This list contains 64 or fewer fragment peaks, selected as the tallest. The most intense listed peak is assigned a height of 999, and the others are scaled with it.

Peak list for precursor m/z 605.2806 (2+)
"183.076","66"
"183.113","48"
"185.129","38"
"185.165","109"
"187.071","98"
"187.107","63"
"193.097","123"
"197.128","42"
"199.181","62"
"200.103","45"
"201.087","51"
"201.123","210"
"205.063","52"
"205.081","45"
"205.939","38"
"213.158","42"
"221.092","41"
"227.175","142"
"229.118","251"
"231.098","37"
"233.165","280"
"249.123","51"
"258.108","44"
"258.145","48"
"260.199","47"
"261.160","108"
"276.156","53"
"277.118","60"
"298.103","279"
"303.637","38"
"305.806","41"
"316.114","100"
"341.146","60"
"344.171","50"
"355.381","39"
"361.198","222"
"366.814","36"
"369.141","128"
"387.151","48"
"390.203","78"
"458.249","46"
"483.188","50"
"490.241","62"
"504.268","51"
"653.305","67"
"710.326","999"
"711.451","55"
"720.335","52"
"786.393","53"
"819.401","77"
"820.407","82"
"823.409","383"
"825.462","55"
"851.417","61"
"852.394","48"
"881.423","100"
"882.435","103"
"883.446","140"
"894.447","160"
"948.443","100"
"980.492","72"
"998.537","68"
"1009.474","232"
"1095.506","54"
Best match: EADALGYEWR (confidence 99%)
Modified residues: none
Formula: C54H76N14O18
Calculated mass: 1208.5462 Da
Error: +0.4 ppm
Explained intensity: 48%
Backbone bonds with an ion: 7 of 9
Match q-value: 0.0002
Organism: Chlorobaculum tepidum
Precursor neutral mass: 1208.547 Da
Fragment matches:
b2-H2O 183.076
internal-AL 185.129
internal-AD 187.071
internal-GY-CO 193.097
b2 201.087
internal-GY 221.092
internal-ADA 258.108
b3-H2O 298.103
b3 316.114
y2-NH3 344.171
y2 361.198
b4-H2O 369.141
b4 387.151
y3 490.241
y4 653.305
y5 710.326
y6 823.409
y7 894.447
y8 1009.474

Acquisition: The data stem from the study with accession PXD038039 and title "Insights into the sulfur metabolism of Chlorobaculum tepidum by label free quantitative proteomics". Organism: Chlorobaculum tepidum TLS. The sample: material: extracellular sulfur globules; time: 40 hours post incubation. Peptides were produced with trypsin as the protease. Method used for fragmentation: HCD.